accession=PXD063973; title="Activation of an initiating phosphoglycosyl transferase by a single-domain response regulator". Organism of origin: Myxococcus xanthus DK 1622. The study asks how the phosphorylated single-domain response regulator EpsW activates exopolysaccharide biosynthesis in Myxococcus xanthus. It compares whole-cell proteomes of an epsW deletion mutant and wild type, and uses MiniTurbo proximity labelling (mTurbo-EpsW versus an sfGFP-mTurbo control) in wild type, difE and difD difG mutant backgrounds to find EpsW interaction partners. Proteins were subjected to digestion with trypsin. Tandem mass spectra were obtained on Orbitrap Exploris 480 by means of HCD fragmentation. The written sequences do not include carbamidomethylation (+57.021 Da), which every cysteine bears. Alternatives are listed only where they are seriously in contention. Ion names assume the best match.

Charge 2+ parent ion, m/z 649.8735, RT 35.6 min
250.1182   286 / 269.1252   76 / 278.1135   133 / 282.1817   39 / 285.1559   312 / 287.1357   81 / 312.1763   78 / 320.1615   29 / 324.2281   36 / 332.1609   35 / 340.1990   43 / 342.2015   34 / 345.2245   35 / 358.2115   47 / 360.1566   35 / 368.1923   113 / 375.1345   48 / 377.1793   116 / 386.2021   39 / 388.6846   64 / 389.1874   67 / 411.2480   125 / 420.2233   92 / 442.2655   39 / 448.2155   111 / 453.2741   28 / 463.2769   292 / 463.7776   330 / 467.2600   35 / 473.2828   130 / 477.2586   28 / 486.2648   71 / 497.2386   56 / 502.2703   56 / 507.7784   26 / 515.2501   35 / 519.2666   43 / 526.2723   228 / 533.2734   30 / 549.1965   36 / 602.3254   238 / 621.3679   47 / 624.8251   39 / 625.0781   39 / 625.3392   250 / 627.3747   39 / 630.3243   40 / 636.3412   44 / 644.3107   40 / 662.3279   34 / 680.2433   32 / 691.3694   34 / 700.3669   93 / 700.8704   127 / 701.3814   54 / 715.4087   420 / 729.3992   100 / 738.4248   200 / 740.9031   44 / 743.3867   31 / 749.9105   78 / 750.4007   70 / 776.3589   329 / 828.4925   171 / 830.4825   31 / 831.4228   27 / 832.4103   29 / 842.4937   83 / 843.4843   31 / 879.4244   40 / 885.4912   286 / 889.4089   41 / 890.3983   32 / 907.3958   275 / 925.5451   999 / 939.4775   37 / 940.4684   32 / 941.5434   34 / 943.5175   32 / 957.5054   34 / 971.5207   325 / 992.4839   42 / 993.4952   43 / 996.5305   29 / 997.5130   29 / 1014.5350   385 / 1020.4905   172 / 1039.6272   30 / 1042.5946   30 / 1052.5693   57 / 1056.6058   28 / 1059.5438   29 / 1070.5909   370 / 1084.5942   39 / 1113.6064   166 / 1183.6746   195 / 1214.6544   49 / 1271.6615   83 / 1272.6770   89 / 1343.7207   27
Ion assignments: b(4) (442.2655), b(6) (630.3243), b(7) (729.3992), b(9) (971.5207), b(9) 2+ (486.2648), b(10) (1070.5909), b(11) (1183.6746), b(9)-H2O 2+ (477.2586), a(10) (1042.5946)
Best hit: AKEIGMVLEVLP - highly likely, 85%
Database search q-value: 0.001
Protein: 3-hydroxybutyryl-CoA dehydratase (crt, Q1D5U2)
Protein's organism: Myxococcus xanthus
Measured neutral mass: 1297.732 Da
Termini: one end was not made by the enzyme
Stretches of unproven order: A1-I4, G5-M6, L8-E9